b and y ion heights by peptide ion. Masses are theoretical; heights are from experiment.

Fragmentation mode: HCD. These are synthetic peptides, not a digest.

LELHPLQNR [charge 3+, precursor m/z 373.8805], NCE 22
175.12 1 y1+
243.13 15 b2+
247.14 1 b4++
289.16 2 y2+
314.18 25 y5++
352.21 1 b6++
382.71 33 y6++
417.22 10 y3+
439.25 38 y7++
493.28 4 b4+
503.78 84 y8++
530.30 5 y4+
590.33 1 b5+
627.36 100 y5+
703.41 1 b6+
764.42 3 y6+

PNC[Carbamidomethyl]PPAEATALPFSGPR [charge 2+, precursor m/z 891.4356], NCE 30
212.10 23 b2+
372.13 43 b3+
637.28 4 b6+
657.35 5 y13++
660.35 28 y6+
705.87 100 y14++
773.43 8 y7+
785.89 7 y15++
844.47 6 y8+
1016.55 19 y10+
1145.59 13 y11+
1216.63 8 y12+
1313.68 31 y13+
1410.74 48 y14+

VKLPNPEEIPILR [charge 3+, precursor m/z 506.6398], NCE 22
175.12 1 y1+
228.17 6 b2+
249.67 39 y4++
276.68 1 b5++
288.20 1 y2+
306.22 4 y5++
325.21 4 b6++
341.25 4 b3+
370.74 1 y6++
389.73 14 b7++
401.29 3 y3+
438.31 1 b4+
454.25 29 b8++
483.78 27 y8++
498.34 100 y4+
510.79 15 b9++
540.81 1 y9++
552.35 12 b5+
559.32 1 b10++
589.33 4 y10++
611.42 11 y5+
645.87 9 y11++
649.40 1 b6+
672.40 1 b12++
709.92 4 y12++
740.47 24 y6+
778.45 3 b7+
869.51 2 y7+
907.49 25 b8+
966.56 2 y8+
1020.57 8 b9+

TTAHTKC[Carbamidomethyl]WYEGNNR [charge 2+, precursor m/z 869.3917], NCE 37
175.12 22 y1+
203.10 7 b2+
411.20 41 b4+
460.23 62 y4+
512.25 24 b5+
589.27 20 y5+
732.83 17 y11++
752.33 35 y6+
938.41 48 y7+
1098.44 100 y8+
1226.54 71 y9+
1327.58 74 y10+

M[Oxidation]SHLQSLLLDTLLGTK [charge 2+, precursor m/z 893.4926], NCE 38
147.11 49 y1+
235.07 6 b2+
248.16 43 y2+
305.18 100 y3+
372.13 81 b3+
418.27 79 y4+
463.74 6 b8++
485.22 40 b4+
520.28 5 b9++
531.35 24 y5+
613.28 25 b5+
628.32 5 b11++
632.40 40 y6+
700.31 17 b6+
747.42 19 y7+
776.46 4 y14++
813.39 42 b7+
860.51 19 y8+
926.48 49 b8+
973.59 12 y9+
1039.56 10 b9+
1086.68 7 y10+
1154.59 9 b10+
1173.71 16 y11+
1255.64 6 b11+
1301.77 14 y12+
1414.85 8 y13+

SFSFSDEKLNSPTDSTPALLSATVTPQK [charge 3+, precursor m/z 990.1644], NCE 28
147.11 12 y1+
235.11 25 b2+
275.17 5 y2+
322.14 13 b3+
372.22 50 y3+
473.27 35 y4+
572.34 8 y5+
613.36 39 y12++
663.89 6 y13++
673.39 19 y6+
744.43 17 y7+
831.46 59 y8+
872.39 5 b16++
944.54 43 y9+
1041.49 10 b9+
1057.63 16 y10+
1155.53 14 b10+
1225.72 100 y12+
1242.56 24 b11+
1250.64 8 y24++
1326.76 10 y13+
1367.69 7 y26++
1743.77 10 b16+

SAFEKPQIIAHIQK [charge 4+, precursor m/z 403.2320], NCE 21
147.11 2 y1+
159.08 16 b2+
263.16 1 y4++
275.17 1 y2+
298.68 1 y5++
355.22 2 y6++
388.26 2 y3+
392.58 3 y10+++
408.22 1 b11+++
411.76 1 y7++
435.59 5 y11+++
484.62 100 y12+++
508.30 9 y13+++
524.32 11 y9++
525.31 5 y4+
588.37 10 y10++
596.35 10 y5+
652.89 8 y11++
709.44 4 y6+
726.42 1 y12++
822.52 2 y7+
1047.63 1 y9+

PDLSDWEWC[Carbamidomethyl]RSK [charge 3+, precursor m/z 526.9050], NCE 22
147.11 4 y1+
213.09 27 b2+
326.17 7 b3+
368.68 14 y5++
390.25 2 y3+
433.20 3 y6++
526.24 82 y7++
528.23 28 b5+
550.28 11 y4+
583.76 5 y8++
627.27 31 y9++
673.29 2 b10++
683.81 78 y10++
714.31 7 b6+
716.80 3 b11++
736.36 16 y5+
741.33 100 y11++
843.35 7 b7+
865.40 2 y6+

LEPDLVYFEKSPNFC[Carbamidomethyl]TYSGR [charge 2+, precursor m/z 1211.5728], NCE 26
568.30 10 b5+
667.37 16 b6+
830.43 11 b7+
878.39 10 y14++
927.93 6 y15++
977.50 5 b8+
984.47 23 y16++
1090.51 100 y18++
1101.48 30 y9+
1106.54 9 b9+
1155.03 8 y19++
1188.51 44 y10+
1234.64 7 b10+
1316.61 17 y11+
1321.67 13 b11+
1445.65 12 y12+
1592.72 18 y13+
1755.78 20 y14+